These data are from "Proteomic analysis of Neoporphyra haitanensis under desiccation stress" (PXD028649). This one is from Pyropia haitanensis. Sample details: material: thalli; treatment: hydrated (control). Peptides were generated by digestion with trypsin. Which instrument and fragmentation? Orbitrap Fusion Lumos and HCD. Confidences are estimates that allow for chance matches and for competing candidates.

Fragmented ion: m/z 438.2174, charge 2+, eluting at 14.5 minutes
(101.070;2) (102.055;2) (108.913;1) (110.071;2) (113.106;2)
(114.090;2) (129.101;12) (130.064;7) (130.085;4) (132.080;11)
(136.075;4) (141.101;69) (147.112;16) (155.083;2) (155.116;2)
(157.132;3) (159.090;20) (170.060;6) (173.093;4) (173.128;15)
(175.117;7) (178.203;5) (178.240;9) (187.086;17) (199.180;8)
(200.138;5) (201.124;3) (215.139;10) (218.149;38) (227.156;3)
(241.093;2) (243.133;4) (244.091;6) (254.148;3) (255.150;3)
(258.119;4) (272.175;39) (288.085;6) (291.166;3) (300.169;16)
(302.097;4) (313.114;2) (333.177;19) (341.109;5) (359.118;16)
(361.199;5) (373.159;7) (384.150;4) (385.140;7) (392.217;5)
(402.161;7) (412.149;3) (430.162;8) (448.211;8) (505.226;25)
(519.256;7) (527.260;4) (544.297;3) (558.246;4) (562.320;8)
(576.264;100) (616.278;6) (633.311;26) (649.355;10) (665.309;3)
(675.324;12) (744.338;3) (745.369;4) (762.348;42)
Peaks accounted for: 129.10 = y1-H2O | 130.09 = y1-NH3 | 147.11 = y1 | 159.09 = imm(W) | 200.14 = y2-H2O | 201.12 = y2-NH3 | 218.15 = y2 | 244.09 = internal AGD | 272.18 = a2 | 288.09 = internal GDD | 300.17 = b2 | 302.10 = internal DDA | 333.18 = y3 | 359.12 = internal AGDD | 373.16 = y7-NH3 2+ | 448.21 = y4 | 505.23 = y5 | 558.25 = y6-H2O | 576.26 = y6 | 744.34 = y7-H2O | 762.35 = y7
Matches:
  LWAGDDAK: confident, 99%
Precursor error: +2.0 ppm
Explained intensity: 54%
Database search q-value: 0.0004
From protein: Uncharacterized protein (I4F81_005438, A0ACC3BYT9)
Protein positions: 366-373
Observed mass: 874.420 Da